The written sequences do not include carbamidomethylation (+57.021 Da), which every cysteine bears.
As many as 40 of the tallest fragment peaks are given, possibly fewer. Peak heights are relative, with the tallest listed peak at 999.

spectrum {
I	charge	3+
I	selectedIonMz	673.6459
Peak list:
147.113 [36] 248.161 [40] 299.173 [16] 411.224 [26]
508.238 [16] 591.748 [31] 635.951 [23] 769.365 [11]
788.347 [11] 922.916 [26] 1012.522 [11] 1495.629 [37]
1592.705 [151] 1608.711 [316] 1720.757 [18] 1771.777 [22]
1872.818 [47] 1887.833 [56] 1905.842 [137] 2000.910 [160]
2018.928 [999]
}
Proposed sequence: IGQQPQQPGAPPQQDYTK plus a calcium ion in place of two protons (+37.947 Da), site not determined (possible, 40%)
Measured neutral mass: 2017.916 Da
Labelled peaks:
147.11 → y1
248.16 → y2
411.22 → y3
1592.71 → y14
1720.76 → y15
1905.84 → y17
635.95 → y17^3+
299.17 → b3
1608.71 → b15
1771.78 → b16
1872.82 → b17
788.35 → y14-NH3^2+
1887.83 → y17-H2O
2018.93 → prec

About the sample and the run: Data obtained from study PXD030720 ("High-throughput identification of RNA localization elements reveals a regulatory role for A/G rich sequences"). The sample was sourced from Mus musculus. Sample details: material: RNA pull-down eluate from differentiated neuronal cell lysate; extract: desthiobiotinylated RNA affinity purification. Digested with trypsin. Measurements were performed with Q Exactive HF as the instrument. Fragments with a clear isotope pattern were recalculated as singly charged ions.